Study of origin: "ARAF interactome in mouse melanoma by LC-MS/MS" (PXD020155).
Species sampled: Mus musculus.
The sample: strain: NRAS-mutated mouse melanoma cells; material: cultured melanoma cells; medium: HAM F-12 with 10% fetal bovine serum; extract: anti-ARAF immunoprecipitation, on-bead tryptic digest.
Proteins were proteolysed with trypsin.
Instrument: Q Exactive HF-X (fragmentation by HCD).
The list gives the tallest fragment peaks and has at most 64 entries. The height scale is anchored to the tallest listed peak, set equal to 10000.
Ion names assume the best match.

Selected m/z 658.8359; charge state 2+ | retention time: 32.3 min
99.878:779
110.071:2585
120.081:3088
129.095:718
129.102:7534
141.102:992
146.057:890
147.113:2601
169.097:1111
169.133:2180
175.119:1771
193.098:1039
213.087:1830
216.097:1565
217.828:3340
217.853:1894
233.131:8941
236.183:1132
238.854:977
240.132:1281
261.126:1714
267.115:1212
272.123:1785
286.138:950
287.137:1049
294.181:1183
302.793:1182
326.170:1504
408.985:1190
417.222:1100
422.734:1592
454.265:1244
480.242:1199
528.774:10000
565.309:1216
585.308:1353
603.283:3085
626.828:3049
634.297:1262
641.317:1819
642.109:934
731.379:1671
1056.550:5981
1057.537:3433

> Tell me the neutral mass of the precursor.
It comes to 1315.657 Da, via (m/z − 1.00728) × 2.

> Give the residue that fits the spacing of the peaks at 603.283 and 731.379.
Delta = 128.096; match: lysine (K) (residue mass 128.095).

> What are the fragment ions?
y1 +R (175.119); y3 +NQ (417.222); y5 +AD (603.283); y6 +K (731.379); y7^2 +L (422.734); y8^2 +D (480.242); y9 +P (1056.550); y9^2 (528.774); y10^2 +L (585.308); b2 +M[+15.9949]L (261.126); b3-CH4SO (294.181); a2 (233.131); int. LPD (326.170); int. PDLK (454.265)

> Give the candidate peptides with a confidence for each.
M[+15.9949]LPDLKADNQR
ID confidence: 99%

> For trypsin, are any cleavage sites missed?
Yes, 1: after K6.